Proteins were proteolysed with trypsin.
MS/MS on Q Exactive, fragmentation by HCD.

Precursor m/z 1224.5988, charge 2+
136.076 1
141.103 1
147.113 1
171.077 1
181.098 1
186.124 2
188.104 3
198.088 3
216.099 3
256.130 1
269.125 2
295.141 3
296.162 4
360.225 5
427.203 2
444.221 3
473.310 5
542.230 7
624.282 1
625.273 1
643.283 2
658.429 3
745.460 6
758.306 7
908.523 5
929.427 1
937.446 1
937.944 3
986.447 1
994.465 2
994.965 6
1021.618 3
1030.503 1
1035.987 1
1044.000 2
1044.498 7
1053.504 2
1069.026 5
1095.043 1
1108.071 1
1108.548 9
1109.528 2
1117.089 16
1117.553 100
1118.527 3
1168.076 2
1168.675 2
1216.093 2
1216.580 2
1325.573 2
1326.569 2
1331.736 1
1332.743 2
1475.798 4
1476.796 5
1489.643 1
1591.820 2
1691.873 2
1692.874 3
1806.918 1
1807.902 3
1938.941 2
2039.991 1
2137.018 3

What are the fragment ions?
y1 +K = 147.113 | y3 +NV = 360.225 | y4 +L = 473.310 | y5 +K[+57.0215] = 658.429 | y6 +S = 745.460 | y7 +Y = 908.523 | y8 +L = 1021.618 | y9 +F = 1168.675 | y10 +Y = 1331.736 | y12 +GS = 1475.798 | y14 +TD = 1691.873 | b2 +NT = 216.099 | y19-NH3++ = 1108.548 | b2-H2O = 198.088 | b3-H2O = 295.141 | b6-H2O = 624.282 | b6-NH3 = 625.273 | b18-H2O++ = 1035.987 | a2 = 188.104 | precursor-NH3++ = 1216.093 | internal-TPP = 296.162 | internal-PPTM = 427.203 | internal-PPTMD = 542.230 | internal-PPTMDT = 643.283 | imm(Y) = 136.076 | y10 13C = 1332.743 | y12 13C = 1476.796 | y14 13C = 1692.874

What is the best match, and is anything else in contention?
NTPPTMDTDGSYFLYSK[+57.0215]LNVK
P(correct): 90%

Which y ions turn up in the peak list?
y1, y3, y4, y5, y6, y7, y8, y9, y10, y12 and y14.

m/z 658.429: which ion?
The peak at m/z 658.429 comes from y5, that is, the last 5 residues (KLNVK), charge 1+.